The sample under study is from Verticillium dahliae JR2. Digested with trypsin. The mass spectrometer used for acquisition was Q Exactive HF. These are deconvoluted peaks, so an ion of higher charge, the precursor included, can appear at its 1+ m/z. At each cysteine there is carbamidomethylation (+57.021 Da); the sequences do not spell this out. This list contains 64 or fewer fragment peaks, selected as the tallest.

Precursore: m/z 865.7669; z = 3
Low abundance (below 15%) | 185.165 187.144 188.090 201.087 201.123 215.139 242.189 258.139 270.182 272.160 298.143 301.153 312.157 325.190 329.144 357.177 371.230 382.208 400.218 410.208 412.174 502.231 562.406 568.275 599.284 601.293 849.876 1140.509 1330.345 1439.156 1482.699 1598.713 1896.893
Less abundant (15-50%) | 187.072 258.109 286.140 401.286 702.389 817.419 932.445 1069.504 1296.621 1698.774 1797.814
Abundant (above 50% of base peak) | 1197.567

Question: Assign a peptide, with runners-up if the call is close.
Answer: VGEAATGIVVTDWVGAHDDWDLIR - 0.99

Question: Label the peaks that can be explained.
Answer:
401.286  y3
702.389  y5
817.419  y6
932.445  y7
1069.504  y8
1197.567  y10
599.284  y10^2
1296.621  y11
1482.699  y12
1698.774  y14
1896.893  y16
286.140  b3
357.177  b4
410.208  b5-H2O
568.275  b7-H2O
187.072  int. GE
201.087  int. EA
201.123  int. VT
258.109  int. GEA
270.182  int. GIV
272.160  int. TGI
301.153  int. AATG
329.144  int. GEAA
371.230  int. TGIV
502.231  int. VTDW